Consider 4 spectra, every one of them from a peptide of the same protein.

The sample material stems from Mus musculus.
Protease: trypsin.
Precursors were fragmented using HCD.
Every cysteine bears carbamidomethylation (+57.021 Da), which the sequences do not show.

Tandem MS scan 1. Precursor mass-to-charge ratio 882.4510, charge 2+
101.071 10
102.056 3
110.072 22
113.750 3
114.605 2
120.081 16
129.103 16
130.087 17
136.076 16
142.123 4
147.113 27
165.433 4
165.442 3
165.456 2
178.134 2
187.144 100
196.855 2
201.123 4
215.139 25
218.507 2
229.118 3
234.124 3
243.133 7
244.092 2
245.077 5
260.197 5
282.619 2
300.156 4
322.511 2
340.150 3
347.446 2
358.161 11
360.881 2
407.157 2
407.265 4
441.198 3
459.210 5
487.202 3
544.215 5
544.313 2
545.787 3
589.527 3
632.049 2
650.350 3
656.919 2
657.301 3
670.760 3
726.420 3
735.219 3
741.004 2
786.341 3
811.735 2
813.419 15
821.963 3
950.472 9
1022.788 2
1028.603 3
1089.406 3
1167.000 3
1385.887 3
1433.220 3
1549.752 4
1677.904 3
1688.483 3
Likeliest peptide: TIEDLELHYQDFIK
Certainty: 0.99
Competing matches: none in contention
Fragment ions: 101.07 imm Q, 102.06 imm E, 110.07 imm H, 120.08 imm F, 129.10 y1-H2O, 130.09 y1-NH3, 136.08 imm Y, 147.11 y1, 187.14 a2, 201.12 int. DL-CO, 215.14 b2, 229.12 int. DL, 243.13 int. IE, 244.09 int. QD, 245.08 int. ED, 260.20 y2, 340.15 int. IED-H2O, 358.16 int. IED, 407.16 int. YQD, 407.27 y3, 441.20 b4-H2O, 459.21 b4, 487.20 int. EDLE, 544.22 int. HYQD, 650.35 y5, 813.42 y6, 950.47 y7, 1549.75 y12

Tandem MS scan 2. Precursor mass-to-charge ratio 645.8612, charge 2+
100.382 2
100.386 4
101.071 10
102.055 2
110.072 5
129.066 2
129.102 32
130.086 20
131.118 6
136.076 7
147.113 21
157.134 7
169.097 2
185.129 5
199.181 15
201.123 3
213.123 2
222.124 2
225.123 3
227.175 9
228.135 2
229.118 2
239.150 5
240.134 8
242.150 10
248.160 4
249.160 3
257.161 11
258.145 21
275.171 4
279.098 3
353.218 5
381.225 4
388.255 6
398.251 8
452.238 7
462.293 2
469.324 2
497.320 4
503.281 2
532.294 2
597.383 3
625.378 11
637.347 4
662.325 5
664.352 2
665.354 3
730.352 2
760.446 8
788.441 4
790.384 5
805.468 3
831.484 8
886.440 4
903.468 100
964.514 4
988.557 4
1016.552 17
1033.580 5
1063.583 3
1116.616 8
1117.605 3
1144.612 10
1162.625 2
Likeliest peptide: LQRVQYDLQK
Certainty: 0.99
Competing matches: none in contention
Fragment ions: 101.07 imm Q, 129.10 y1-H2O, 130.09 y1-NH3, 136.08 imm Y, 147.11 y1, 201.12 int. DL-CO, 225.12 b2-NH3, 228.14 int. VQ, 229.12 int. DL, 242.15 b2, 257.16 y2-H2O, 258.15 y2-NH3, 275.17 y2, 279.10 int. YD, 381.23 b3-NH3, 388.26 y3, 398.25 b3, 452.24 b7^2+, 469.32 a4, 497.32 b4, 503.28 y4, 597.38 a5, 625.38 b5, 637.35 precursor-NH3^2+, 760.45 a6, 788.44 b6, 886.44 b7-NH3, 903.47 b7, 988.56 a8, 1016.55 b8, 1116.62 a9, 1144.61 b9

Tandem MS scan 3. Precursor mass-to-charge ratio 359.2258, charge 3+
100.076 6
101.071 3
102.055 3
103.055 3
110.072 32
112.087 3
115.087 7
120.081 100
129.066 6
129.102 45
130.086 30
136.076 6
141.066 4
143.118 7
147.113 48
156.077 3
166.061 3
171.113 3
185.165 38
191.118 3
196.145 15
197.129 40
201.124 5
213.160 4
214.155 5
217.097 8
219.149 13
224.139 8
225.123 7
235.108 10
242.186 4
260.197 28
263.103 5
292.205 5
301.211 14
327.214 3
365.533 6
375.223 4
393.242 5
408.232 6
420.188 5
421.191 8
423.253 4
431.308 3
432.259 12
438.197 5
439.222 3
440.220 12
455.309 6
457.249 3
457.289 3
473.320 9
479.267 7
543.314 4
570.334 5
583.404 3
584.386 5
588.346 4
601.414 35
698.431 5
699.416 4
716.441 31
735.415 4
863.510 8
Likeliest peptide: LVFDGLRKK
Certainty: 0.99
Competing matches: none in contention
Fragment ions: 112.09 imm R-NH3, 120.08 imm F, 129.10 y1-H2O, 130.09 y1-NH3, 143.12 int. GL-CO, 147.11 y1, 171.11 int. GL, 185.17 a2, 213.16 b2, 235.11 int. FD-CO, 263.10 int. FD, 301.21 y5^2+, 327.21 int. GLR, 423.25 y7-H2O^2+, 431.31 y3, 432.26 y7^2+, 455.31 int. GLRK, 457.25 b4-H2O, 584.39 y5-NH3, 601.41 y5, 698.43 y6-H2O, 699.42 y6-NH3, 716.44 y6, 863.51 y7

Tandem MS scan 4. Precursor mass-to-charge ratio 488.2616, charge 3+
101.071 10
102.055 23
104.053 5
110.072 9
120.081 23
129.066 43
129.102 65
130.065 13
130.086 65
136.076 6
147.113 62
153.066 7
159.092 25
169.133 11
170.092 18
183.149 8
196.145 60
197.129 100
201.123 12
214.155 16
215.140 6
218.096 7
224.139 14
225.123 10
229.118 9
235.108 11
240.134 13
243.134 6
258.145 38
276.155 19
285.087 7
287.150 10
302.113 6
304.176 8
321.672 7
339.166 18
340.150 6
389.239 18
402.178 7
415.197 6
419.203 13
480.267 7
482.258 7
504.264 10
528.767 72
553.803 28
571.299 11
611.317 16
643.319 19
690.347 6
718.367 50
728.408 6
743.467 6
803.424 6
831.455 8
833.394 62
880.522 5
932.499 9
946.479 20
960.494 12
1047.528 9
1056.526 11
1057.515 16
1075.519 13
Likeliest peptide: QIDFRLWDLEK
Certainty: 0.99
Competing matches: none in contention
Fragment ions: 101.07 a1, 102.06 imm E, 120.08 imm F, 129.10 y1-H2O, 130.09 y1-NH3, 147.11 y1, 159.09 imm W, 201.12 int. ID-CO, 214.16 a2, 215.14 int. LE-CO, 224.14 b2-H2O, 225.12 b2-NH3, 229.12 int. ID, 243.13 int. LE, 258.15 y2-H2O, 276.16 y2, 302.11 int. WD, 304.18 int. FR, 321.67 b5-H2O^2+, 339.17 b3-H2O, 340.15 b3-NH3, 389.24 y3, 415.20 int. LWD, 419.20 int. DFR, 482.26 precursor-H2O^3+, 504.26 y4, 528.77 b8-H2O^2+, 553.80 y8^2+, 571.30 int. RLWD, 611.32 y9^2+, 643.32 b5-NH3, 690.35 y5, 803.42 y6, 1056.53 b8-H2O, 1057.52 b8-NH3

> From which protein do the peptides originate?
Desmoplakin (Dsp, E9Q557).